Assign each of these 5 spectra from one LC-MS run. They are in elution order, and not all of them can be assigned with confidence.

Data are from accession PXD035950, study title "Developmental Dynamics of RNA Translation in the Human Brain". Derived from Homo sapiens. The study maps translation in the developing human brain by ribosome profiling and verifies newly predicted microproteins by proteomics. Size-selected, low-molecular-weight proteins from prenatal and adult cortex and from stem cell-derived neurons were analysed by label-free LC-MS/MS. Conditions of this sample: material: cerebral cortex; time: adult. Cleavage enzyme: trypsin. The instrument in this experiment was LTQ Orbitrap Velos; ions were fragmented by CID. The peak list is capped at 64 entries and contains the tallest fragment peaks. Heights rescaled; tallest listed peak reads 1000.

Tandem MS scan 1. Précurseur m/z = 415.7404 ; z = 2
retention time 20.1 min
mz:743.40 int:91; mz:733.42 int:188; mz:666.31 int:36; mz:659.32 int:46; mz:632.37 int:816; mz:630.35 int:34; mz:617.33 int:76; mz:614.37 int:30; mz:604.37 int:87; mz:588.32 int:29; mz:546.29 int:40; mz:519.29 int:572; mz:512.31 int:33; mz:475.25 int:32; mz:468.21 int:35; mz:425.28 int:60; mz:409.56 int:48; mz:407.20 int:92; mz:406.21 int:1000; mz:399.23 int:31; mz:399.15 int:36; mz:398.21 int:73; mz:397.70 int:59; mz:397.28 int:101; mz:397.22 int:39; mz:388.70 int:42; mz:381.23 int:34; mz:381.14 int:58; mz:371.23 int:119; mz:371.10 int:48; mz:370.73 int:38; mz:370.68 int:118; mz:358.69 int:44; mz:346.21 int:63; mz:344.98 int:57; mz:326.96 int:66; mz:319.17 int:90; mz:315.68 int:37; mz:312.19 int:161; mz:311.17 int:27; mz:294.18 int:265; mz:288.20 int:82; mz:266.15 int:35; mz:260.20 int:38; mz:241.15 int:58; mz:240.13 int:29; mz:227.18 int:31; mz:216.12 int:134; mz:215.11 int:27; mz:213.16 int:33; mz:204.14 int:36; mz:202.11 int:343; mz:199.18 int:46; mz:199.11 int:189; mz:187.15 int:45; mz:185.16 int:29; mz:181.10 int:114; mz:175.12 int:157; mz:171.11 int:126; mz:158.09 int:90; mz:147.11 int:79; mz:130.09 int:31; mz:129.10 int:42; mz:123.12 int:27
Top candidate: PTLLSSGR
Posterior probability: 99%
Modified residues: none
Share of listed intensity explained: 46%
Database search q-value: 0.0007
Source protein: Protein-L-isoaspartate(D-aspartate) O-methyltransferase (PCMT1, P22061)
Assigned peaks:
mz:743.40 int:91 = ?; mz:733.42 int:188 = y7; mz:666.31 int:36 = ?; mz:659.32 int:46 = ?; mz:632.37 int:816 = y6; mz:630.35 int:34 = ?; mz:617.33 int:76 = ?; mz:614.37 int:30 = y6-H2O; mz:604.37 int:87 = ?; mz:588.32 int:29 = ?; mz:546.29 int:40 = ?; mz:519.29 int:572 = y5; mz:512.31 int:33 = b5; mz:475.25 int:32 = ?; mz:468.21 int:35 = ?; mz:425.28 int:60 = b4; mz:409.56 int:48 = ?; mz:407.20 int:92 = ?; mz:406.21 int:1000 = ?; mz:399.23 int:31 = ?; mz:399.15 int:36 = ?; mz:398.21 int:73 = ?; mz:397.70 int:59 = ?; mz:397.28 int:101 = a4; mz:397.22 int:39 = ?; mz:388.70 int:42 = ?; mz:381.23 int:34 = ?; mz:381.14 int:58 = ?; mz:371.23 int:119 = ?; mz:371.10 int:48 = ?; mz:370.73 int:38 = ?; mz:370.68 int:118 = ?; mz:358.69 int:44 = ?; mz:346.21 int:63 = ?; mz:344.98 int:57 = ?; mz:326.96 int:66 = ?; mz:319.17 int:90 = y3; mz:315.68 int:37 = ?; mz:312.19 int:161 = b3; mz:311.17 int:27 = ?; mz:294.18 int:265 = b3-H2O; mz:288.20 int:82 = ?; mz:266.15 int:35 = ?; mz:260.20 int:38 = ?; mz:241.15 int:58 = ?; mz:240.13 int:29 = ?; mz:227.18 int:31 = int. LL; mz:216.12 int:134 = ?; mz:215.11 int:27 = y2-NH3; mz:213.16 int:33 = ?; mz:204.14 int:36 = ?; mz:202.11 int:343 = ?; mz:199.18 int:46 = int. LL-CO; mz:199.11 int:189 = b2; mz:187.15 int:45 = ?; mz:185.16 int:29 = ?; mz:181.10 int:114 = b2-H2O; mz:175.12 int:157 = y1; mz:171.11 int:126 = a2; mz:158.09 int:90 = y1-NH3; mz:147.11 int:79 = ?; mz:130.09 int:31 = ?; mz:129.10 int:42 = ?; mz:123.12 int:27 = ?

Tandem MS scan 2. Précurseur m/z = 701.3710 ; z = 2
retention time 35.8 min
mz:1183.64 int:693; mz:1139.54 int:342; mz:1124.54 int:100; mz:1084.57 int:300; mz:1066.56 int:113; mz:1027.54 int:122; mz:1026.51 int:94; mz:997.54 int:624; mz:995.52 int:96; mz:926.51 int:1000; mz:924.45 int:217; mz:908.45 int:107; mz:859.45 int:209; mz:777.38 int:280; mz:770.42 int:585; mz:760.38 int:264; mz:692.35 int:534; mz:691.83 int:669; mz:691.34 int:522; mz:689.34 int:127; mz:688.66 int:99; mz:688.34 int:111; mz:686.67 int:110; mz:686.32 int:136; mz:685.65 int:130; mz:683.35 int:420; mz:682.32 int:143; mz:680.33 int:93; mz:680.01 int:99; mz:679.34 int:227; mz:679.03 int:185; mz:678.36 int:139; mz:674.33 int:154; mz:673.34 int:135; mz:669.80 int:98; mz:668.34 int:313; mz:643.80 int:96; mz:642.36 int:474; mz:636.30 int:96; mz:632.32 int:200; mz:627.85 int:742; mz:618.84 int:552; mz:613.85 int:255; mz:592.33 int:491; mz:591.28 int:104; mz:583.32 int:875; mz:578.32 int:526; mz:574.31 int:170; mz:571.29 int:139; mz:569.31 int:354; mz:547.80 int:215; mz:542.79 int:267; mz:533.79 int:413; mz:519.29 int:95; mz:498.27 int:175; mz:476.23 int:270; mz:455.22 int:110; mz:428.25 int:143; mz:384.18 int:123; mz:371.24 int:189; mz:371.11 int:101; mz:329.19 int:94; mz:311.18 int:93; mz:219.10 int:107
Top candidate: TREGVVQGVASVAE
Posterior probability: 99%
Modified residues: none
Share of listed intensity explained: 47%
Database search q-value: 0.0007
Source protein: Beta-synuclein (SNCB, Q16143)
Assigned peaks:
mz:1183.64 int:693 = b12; mz:1139.54 int:342 = ?; mz:1124.54 int:100 = ?; mz:1084.57 int:300 = b11; mz:1066.56 int:113 = b11-H2O; mz:1027.54 int:122 = ?; mz:1026.51 int:94 = ?; mz:997.54 int:624 = b10; mz:995.52 int:96 = ?; mz:926.51 int:1000 = b9; mz:924.45 int:217 = ?; mz:908.45 int:107 = ?; mz:859.45 int:209 = y9; mz:777.38 int:280 = ?; mz:770.42 int:585 = b7; mz:760.38 int:264 = y8; mz:692.35 int:534 = ?; mz:691.83 int:669 = ?; mz:691.34 int:522 = ?; mz:689.34 int:127 = ?; mz:688.66 int:99 = ?; mz:688.34 int:111 = ?; mz:686.67 int:110 = ?; mz:686.32 int:136 = ?; mz:685.65 int:130 = ?; mz:683.35 int:420 = ?; mz:682.32 int:143 = ?; mz:680.33 int:93 = ?; mz:680.01 int:99 = ?; mz:679.34 int:227 = ?; mz:679.03 int:185 = ?; mz:678.36 int:139 = ?; mz:674.33 int:154 = ?; mz:673.34 int:135 = ?; mz:669.80 int:98 = ?; mz:668.34 int:313 = ?; mz:643.80 int:96 = ?; mz:642.36 int:474 = b6; mz:636.30 int:96 = ?; mz:632.32 int:200 = y7; mz:627.85 int:742 = b13++; mz:618.84 int:552 = b13-H2O++; mz:613.85 int:255 = ?; mz:592.33 int:491 = b12++; mz:591.28 int:104 = ?; mz:583.32 int:875 = b12-H2O++; mz:578.32 int:526 = ?; mz:574.31 int:170 = ?; mz:571.29 int:139 = ?; mz:569.31 int:354 = ?; mz:547.80 int:215 = ?; mz:542.79 int:267 = b11++; mz:533.79 int:413 = b11-H2O++; mz:519.29 int:95 = ?; mz:498.27 int:175 = ?; mz:476.23 int:270 = y5; mz:455.22 int:110 = ?; mz:428.25 int:143 = ?; mz:384.18 int:123 = ?; mz:371.24 int:189 = ?; mz:371.11 int:101 = ?; mz:329.19 int:94 = ?; mz:311.18 int:93 = ?; mz:219.10 int:107 = ?

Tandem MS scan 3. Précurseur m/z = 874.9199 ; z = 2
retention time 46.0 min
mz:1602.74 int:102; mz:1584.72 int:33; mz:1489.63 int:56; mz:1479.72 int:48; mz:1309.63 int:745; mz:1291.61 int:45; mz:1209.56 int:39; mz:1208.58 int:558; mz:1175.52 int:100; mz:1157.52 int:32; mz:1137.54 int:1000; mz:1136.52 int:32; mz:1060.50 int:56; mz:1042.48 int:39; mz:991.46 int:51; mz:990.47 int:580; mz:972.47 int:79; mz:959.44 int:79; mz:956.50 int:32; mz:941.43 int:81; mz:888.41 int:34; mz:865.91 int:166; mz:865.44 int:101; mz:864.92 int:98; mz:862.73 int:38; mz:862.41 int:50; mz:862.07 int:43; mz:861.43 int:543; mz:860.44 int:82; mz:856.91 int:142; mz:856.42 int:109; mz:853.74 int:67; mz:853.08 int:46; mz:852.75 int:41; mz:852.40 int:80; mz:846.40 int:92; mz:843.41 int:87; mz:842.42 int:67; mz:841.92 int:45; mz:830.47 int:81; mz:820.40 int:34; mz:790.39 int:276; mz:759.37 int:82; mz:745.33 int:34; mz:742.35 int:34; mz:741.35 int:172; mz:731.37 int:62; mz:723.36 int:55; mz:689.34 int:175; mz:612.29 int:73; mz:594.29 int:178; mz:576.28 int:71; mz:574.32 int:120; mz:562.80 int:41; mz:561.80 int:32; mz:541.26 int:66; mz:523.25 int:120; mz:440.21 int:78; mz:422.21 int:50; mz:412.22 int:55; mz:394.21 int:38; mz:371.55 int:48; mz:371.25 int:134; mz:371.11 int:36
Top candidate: GPDGLTAFEATDNQ(+0.98)AIK
Posterior probability: 50%
Alternatives: GPDGLTAFEATDN(+0.98)QAIK (45%)
Positional isomers that this scan does not fully resolve.
Source protein: Myotrophin (MTPN, P58546)
Assigned peaks (first sequence):
mz:1602.74 int:102 = b16; mz:1584.72 int:33 = b16-H2O; mz:1489.63 int:56 = b15; mz:1479.72 int:48 = y14; mz:1309.63 int:745 = y12; mz:1291.61 int:45 = y12-H2O; mz:1209.56 int:39 = ?; mz:1208.58 int:558 = y11; mz:1175.52 int:100 = b12; mz:1157.52 int:32 = b12-H2O; mz:1137.54 int:1000 = y10; mz:1136.52 int:32 = ?; mz:1060.50 int:56 = b11; mz:1042.48 int:39 = b11-H2O; mz:991.46 int:51 = ?; mz:990.47 int:580 = y9; mz:972.47 int:79 = y9-H2O; mz:959.44 int:79 = b10; mz:956.50 int:32 = ?; mz:941.43 int:81 = b10-H2O; mz:888.41 int:34 = b9; mz:865.91 int:166 = prec-H2O++; mz:865.44 int:101 = ?; mz:864.92 int:98 = ?; mz:862.73 int:38 = ?; mz:862.41 int:50 = ?; mz:862.07 int:43 = ?; mz:861.43 int:543 = y8; mz:860.44 int:82 = ?; mz:856.91 int:142 = ?; mz:856.42 int:109 = ?; mz:853.74 int:67 = ?; mz:853.08 int:46 = ?; mz:852.75 int:41 = ?; mz:852.40 int:80 = ?; mz:846.40 int:92 = y16++; mz:843.41 int:87 = y8-H2O; mz:842.42 int:67 = ?; mz:841.92 int:45 = ?; mz:830.47 int:81 = ?; mz:820.40 int:34 = ?; mz:790.39 int:276 = y7; mz:759.37 int:82 = b8; mz:745.33 int:34 = ?; mz:742.35 int:34 = ?; mz:741.35 int:172 = b8-H2O; mz:731.37 int:62 = y14-H2O++; mz:723.36 int:55 = ?; mz:689.34 int:175 = y6; mz:612.29 int:73 = b7; mz:594.29 int:178 = b7-H2O; mz:576.28 int:71 = ?; mz:574.32 int:120 = y5; mz:562.80 int:41 = ?; mz:561.80 int:32 = ?; mz:541.26 int:66 = b6; mz:523.25 int:120 = b6-H2O; mz:440.21 int:78 = b5; mz:422.21 int:50 = b5-H2O; mz:412.22 int:55 = ?; mz:394.21 int:38 = ?; mz:371.55 int:48 = ?; mz:371.25 int:134 = ?; mz:371.11 int:36 = ?

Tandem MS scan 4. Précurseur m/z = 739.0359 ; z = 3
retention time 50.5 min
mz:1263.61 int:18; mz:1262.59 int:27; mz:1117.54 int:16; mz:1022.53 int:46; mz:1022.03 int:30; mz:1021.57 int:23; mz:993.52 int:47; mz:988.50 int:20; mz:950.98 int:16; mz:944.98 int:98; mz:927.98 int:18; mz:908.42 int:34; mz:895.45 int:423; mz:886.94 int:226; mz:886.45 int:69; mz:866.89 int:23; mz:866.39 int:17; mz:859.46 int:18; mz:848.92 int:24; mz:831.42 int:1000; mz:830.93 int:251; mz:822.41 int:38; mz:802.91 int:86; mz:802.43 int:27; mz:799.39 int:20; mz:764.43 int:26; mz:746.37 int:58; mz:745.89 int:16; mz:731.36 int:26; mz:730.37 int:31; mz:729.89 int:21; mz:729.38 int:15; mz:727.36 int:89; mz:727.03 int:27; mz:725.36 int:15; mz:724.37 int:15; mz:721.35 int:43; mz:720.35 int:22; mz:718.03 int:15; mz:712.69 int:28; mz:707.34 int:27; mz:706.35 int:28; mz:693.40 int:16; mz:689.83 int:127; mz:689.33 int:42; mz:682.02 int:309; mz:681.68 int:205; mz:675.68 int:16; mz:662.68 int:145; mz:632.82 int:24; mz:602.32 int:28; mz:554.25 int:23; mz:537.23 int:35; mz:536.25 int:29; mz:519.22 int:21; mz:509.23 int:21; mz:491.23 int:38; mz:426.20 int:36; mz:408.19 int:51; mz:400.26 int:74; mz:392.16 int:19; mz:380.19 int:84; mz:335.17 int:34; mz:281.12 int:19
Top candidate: GDGPVQGIINFEQ(+0.98)KESN(+0.98)GPVK
Posterior probability: 98%
Modified residues: deamidation on Q13 and deamidation on N17
Share of listed intensity explained: 75%
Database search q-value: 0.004
Source protein: Superoxide dismutase [Cu-Zn] (SOD1, P00441)
Assigned peaks:
mz:1263.61 int:18 = ?; mz:1262.59 int:27 = ?; mz:1117.54 int:16 = y10; mz:1022.53 int:46 = y19++ isotope; mz:1022.03 int:30 = y19++; mz:1021.57 int:23 = ?; mz:993.52 int:47 = y18++; mz:988.50 int:20 = y9; mz:950.98 int:16 = ?; mz:944.98 int:98 = y17++; mz:927.98 int:18 = ?; mz:908.42 int:34 = b17++; mz:895.45 int:423 = y16++; mz:886.94 int:226 = y16-NH3++; mz:886.45 int:69 = y16-H2O++; mz:866.89 int:23 = ?; mz:866.39 int:17 = ?; mz:859.46 int:18 = y8; mz:848.92 int:24 = ?; mz:831.42 int:1000 = y15++; mz:830.93 int:251 = ?; mz:822.41 int:38 = y15-H2O++; mz:802.91 int:86 = y14++; mz:802.43 int:27 = ?; mz:799.39 int:20 = ?; mz:764.43 int:26 = ?; mz:746.37 int:58 = y13++; mz:745.89 int:16 = ?; mz:731.36 int:26 = y7; mz:730.37 int:31 = ?; mz:729.89 int:21 = ?; mz:729.38 int:15 = ?; mz:727.36 int:89 = ?; mz:727.03 int:27 = ?; mz:725.36 int:15 = ?; mz:724.37 int:15 = b8; mz:721.35 int:43 = ?; mz:720.35 int:22 = ?; mz:718.03 int:15 = ?; mz:712.69 int:28 = ?; mz:707.34 int:27 = b8-NH3; mz:706.35 int:28 = b8-H2O; mz:693.40 int:16 = ?; mz:689.83 int:127 = y12++; mz:689.33 int:42 = ?; mz:682.02 int:309 = y19+++ isotope; mz:681.68 int:205 = y19+++; mz:675.68 int:16 = ?; mz:662.68 int:145 = y18+++; mz:632.82 int:24 = y11++; mz:602.32 int:28 = y6; mz:554.25 int:23 = b6; mz:537.23 int:35 = b6-NH3; mz:536.25 int:29 = b6-H2O; mz:519.22 int:21 = ?; mz:509.23 int:21 = ?; mz:491.23 int:38 = ?; mz:426.20 int:36 = b5; mz:408.19 int:51 = b5-H2O; mz:400.26 int:74 = y4; mz:392.16 int:19 = ?; mz:380.19 int:84 = ?; mz:335.17 int:34 = ?; mz:281.12 int:19 = ?

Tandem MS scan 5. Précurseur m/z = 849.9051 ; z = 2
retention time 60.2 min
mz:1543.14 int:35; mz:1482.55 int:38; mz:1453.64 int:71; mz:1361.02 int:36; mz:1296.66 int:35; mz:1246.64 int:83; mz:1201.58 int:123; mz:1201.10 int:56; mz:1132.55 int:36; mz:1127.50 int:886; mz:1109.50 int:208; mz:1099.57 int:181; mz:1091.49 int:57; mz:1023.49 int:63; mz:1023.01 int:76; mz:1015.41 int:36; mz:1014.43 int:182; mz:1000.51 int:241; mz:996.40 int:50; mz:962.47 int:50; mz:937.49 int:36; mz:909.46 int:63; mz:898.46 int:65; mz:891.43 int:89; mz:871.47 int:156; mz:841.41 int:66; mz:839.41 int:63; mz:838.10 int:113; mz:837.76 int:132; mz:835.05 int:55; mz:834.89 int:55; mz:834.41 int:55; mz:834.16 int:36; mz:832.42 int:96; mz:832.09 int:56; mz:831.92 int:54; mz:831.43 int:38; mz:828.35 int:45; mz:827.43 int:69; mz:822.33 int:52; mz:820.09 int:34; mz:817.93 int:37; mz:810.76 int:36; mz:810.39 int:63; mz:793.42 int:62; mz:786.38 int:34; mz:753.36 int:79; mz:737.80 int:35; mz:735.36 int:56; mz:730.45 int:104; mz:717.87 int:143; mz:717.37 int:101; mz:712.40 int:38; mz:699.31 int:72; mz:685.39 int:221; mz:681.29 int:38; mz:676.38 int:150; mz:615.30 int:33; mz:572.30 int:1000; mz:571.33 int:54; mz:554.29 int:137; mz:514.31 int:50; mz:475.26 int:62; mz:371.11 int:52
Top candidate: N(+0.98)SSYFVEWIPNN(+0.98)VK
Posterior probability: 55%
Alternatives: N(+0.98)SSYFVEWIPN(+0.98)NVK (45%)
Positional isomers that this scan does not fully resolve.
Assigned peaks (first sequence):
mz:1543.14 int:35 = ?; mz:1482.55 int:38 = ?; mz:1453.64 int:71 = b12; mz:1361.02 int:36 = ?; mz:1296.66 int:35 = ?; mz:1246.64 int:83 = y10; mz:1201.58 int:123 = ?; mz:1201.10 int:56 = ?; mz:1132.55 int:36 = ?; mz:1127.50 int:886 = b9; mz:1109.50 int:208 = b9-H2O; mz:1099.57 int:181 = y9; mz:1091.49 int:57 = ?; mz:1023.49 int:63 = ?; mz:1023.01 int:76 = ?; mz:1015.41 int:36 = ?; mz:1014.43 int:182 = b8; mz:1000.51 int:241 = y8; mz:996.40 int:50 = b8-H2O; mz:962.47 int:50 = ?; mz:937.49 int:36 = ?; mz:909.46 int:63 = ?; mz:898.46 int:65 = ?; mz:891.43 int:89 = ?; mz:871.47 int:156 = y7; mz:841.41 int:66 = ?; mz:839.41 int:63 = ?; mz:838.10 int:113 = ?; mz:837.76 int:132 = ?; mz:835.05 int:55 = ?; mz:834.89 int:55 = ?; mz:834.41 int:55 = ?; mz:834.16 int:36 = ?; mz:832.42 int:96 = ?; mz:832.09 int:56 = ?; mz:831.92 int:54 = ?; mz:831.43 int:38 = ?; mz:828.35 int:45 = b7; mz:827.43 int:69 = ?; mz:822.33 int:52 = ?; mz:820.09 int:34 = ?; mz:817.93 int:37 = ?; mz:810.76 int:36 = ?; mz:810.39 int:63 = ?; mz:793.42 int:62 = ?; mz:786.38 int:34 = ?; mz:753.36 int:79 = ?; mz:737.80 int:35 = ?; mz:735.36 int:56 = ?; mz:730.45 int:104 = ?; mz:717.87 int:143 = ?; mz:717.37 int:101 = ?; mz:712.40 int:38 = ?; mz:699.31 int:72 = b6; mz:685.39 int:221 = y6; mz:681.29 int:38 = b6-H2O; mz:676.38 int:150 = ?; mz:615.30 int:33 = y10-NH3++; mz:572.30 int:1000 = y5; mz:571.33 int:54 = ?; mz:554.29 int:137 = ?; mz:514.31 int:50 = ?; mz:475.26 int:62 = y4; mz:371.11 int:52 = ?